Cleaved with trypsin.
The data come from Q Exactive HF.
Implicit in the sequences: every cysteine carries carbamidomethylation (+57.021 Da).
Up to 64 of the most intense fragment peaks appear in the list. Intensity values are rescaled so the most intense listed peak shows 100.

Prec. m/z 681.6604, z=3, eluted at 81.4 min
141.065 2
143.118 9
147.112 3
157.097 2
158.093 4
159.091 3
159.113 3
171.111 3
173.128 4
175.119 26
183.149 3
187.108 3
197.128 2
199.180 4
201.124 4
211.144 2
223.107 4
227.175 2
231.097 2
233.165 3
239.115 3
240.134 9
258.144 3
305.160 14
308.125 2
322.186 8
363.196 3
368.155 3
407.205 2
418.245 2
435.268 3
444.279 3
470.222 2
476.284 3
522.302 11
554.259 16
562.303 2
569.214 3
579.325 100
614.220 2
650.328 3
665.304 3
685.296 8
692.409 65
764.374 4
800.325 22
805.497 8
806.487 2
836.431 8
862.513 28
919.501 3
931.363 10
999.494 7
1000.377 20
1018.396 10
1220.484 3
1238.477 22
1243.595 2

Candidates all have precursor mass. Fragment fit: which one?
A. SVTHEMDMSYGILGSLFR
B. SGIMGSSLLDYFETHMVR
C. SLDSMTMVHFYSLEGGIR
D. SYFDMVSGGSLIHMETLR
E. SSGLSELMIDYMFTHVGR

A. Matched b and y fragment ions: 15 for A, 2 for B, 2 for C, 1 for D and 1 for E.

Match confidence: almost certain
Peaks accounted for: int. GI-CO = 143.118, y1-NH3 = 158.093, a2 = 159.113, int. GI = 171.111, int. VT-CO = 173.128, y1 = 175.119, b2 = 187.108, int. IL-CO = 199.180, int. VT = 201.124, int. IL = 227.175, int. TH = 239.115, int. LGS-H2O = 240.134, int. LGS = 258.144, y2-NH3 = 305.160, int. SYG = 308.125, y2 = 322.186, int. THE = 368.155, b4-H2O = 407.205, y3-NH3 = 418.245, y3 = 435.268, y4 = 522.302, b5 = 554.259, y5-NH3 = 562.303, y5 = 579.325, b6 = 685.296, y6 = 692.409, b7 = 800.325, y7 = 805.497, y8 = 862.513, b8 = 931.363, b9-H2O = 1000.377, b9 = 1018.396, b11 = 1238.477